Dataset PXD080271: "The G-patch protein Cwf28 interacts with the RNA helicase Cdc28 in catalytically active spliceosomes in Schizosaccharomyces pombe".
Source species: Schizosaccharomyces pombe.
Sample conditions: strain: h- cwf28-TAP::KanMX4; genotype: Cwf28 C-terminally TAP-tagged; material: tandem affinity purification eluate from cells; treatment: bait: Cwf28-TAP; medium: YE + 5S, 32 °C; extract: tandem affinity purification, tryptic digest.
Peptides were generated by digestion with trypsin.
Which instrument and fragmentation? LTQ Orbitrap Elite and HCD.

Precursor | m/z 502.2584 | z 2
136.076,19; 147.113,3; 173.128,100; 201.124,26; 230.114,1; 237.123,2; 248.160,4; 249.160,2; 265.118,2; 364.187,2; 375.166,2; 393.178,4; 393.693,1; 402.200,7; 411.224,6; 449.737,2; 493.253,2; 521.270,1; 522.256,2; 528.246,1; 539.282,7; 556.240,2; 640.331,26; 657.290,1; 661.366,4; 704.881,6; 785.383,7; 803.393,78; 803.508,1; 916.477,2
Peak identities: a2 173.13, y6 803.39, b2 201.12, y5 640.33, immonium Y 136.08, y6 2+ 402.20, y6-H2O 785.38, y4 539.28, y3 411.22, YTQ internal 393.18, y2 248.16, y1 147.11, YT internal 265.12, b3 364.19, y7-H2O 2+ 449.74, YT-CO internal 237.12, YTQ-H2O internal 375.17, y4-NH3 522.26, precursor-H2O 2+ 493.25, YTQY internal 556.24, y7 916.48, TQ internal 230.11, y4-H2O 521.27
Leading candidate: SLYTQYTK - confident
PTMs: none
Chemical formula: C46H70N10O15
Monoisotopic mass: 1002.5022 Da
Bond coverage: 7 of 7
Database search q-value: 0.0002
Neutral mass: 1002.502 Da
Stretches of unproven order: none